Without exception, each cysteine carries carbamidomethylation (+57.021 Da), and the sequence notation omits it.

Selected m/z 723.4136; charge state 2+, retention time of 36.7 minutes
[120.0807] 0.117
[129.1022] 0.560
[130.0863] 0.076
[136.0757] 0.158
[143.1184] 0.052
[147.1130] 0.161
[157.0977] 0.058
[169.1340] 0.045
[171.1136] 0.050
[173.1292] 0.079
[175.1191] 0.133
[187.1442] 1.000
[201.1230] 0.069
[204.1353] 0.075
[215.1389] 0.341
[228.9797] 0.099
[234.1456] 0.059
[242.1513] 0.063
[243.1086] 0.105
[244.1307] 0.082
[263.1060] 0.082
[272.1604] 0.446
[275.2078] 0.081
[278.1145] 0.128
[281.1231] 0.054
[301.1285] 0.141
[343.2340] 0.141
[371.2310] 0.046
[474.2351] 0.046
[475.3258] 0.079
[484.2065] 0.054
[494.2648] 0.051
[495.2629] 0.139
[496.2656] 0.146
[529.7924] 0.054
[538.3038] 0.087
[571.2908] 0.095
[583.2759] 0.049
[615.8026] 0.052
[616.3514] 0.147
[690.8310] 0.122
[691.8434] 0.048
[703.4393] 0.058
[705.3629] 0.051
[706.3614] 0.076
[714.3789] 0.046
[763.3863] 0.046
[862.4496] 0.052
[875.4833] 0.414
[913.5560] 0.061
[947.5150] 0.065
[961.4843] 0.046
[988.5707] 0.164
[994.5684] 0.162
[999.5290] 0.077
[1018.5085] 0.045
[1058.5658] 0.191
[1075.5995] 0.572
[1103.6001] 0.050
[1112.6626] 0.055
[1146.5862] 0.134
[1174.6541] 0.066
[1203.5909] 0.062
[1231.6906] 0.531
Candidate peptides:
- TIGVSIGDEVTVKK (confidence 0.99)
Modified residues: none
Precursor error: -0.7 ppm
Intensity explained: 64%
Bond coverage: 9 of 13
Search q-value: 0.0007
Precursor neutral mass: 1444.813 Da
Order not fixed by the main ion series: T1-I2, G7-D8, E9-V10, T11-V12
Peak assignments:
- y(1), 147.11
- y(2), 275.21
- y(4), 475.33
- y(6), 703.44
- y(8), 875.48
- y(9), 988.57
- y(10), 1075.60
- y(10)^2, 538.30
- y(12), 1231.69
- y(12)^2, 616.35
- b(2), 215.14
- b(3), 272.16
- b(4), 371.23
- y(1)-H2O, 129.10
- y(1)-NH3, 130.09
- y(10)-NH3, 1058.57
- y(10)-NH3^2, 529.79
- a(2), 187.14
- a(4), 343.23
- internal IG-CO, 143.12
- internal GV, 157.10
- internal IG, 171.11
- internal SI-CO, 173.13
- internal SI, 201.12
- internal GVS, 244.13

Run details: Sample details: organism: Metallosphaera javensis and Candidatus Micrarchaeota ARM-1; material: whole cells; treatment: co-culture with symbiont ARM-1. The peptides result from digestion with trypsin. Spectra from Orbitrap Exploris 480, fragmentation method HCD.